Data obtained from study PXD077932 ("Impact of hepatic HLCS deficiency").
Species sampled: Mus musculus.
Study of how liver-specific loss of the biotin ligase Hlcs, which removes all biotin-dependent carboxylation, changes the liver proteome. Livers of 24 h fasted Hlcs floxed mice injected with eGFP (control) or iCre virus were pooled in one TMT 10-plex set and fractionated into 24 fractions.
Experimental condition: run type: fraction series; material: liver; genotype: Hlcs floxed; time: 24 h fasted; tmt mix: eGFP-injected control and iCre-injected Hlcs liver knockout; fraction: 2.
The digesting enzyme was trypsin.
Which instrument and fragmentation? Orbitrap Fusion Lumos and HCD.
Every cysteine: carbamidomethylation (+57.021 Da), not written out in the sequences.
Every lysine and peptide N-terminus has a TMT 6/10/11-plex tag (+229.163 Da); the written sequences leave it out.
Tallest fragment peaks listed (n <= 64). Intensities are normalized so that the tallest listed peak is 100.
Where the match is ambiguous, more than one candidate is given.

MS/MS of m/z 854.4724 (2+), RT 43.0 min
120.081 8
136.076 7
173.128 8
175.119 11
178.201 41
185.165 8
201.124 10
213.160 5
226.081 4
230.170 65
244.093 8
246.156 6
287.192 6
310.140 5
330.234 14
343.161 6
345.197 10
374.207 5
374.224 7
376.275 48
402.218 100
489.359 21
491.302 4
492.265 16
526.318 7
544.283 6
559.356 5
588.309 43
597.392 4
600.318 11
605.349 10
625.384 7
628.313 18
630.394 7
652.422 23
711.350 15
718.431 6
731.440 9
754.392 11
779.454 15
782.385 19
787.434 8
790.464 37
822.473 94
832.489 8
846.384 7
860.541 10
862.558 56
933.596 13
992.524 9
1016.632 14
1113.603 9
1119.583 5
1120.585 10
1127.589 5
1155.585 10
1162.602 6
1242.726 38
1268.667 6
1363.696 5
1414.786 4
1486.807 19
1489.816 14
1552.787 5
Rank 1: GDPEM[+15.9949]APLYLK
How sure: firm
Could also be: none
Mods: oxidation on M5
Formula: C72[13C]8H128N14[15N]2O22S
Matched intensity: 57%
Bond coverage: 8 of 10
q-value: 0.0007
Source protein: E3 ubiquitin-protein ligase HECTD1 (Hectd1, Q69ZR2)
Species: Mus musculus
Precursor neutral mass: 1706.930 Da
Residues the ladder does not order: P3-E4, P7-L8
Peak identities: {"136.08": "imm Y", "230.17": "cleaved tag", "287.19": "b1", "374.21": "PLY internal", "374.22": "a2", "376.28": "y1", "402.22": "b2", "489.36": "y2", "600.32": "a4", "628.31": "b4", "652.42": "y3", "711.35": "b5-CH4SO", "782.39": "b6-CH4SO", "822.47": "p-CH4SO++", "846.38": "b6", "862.56": "y5", "933.60": "y6", "992.52": "b8-CH4SO", "1016.63": "y7-CH4SO", "1155.59": "b9-CH4SO", "1242.73": "y9-CH4SO", "1268.67": "b10-CH4SO"}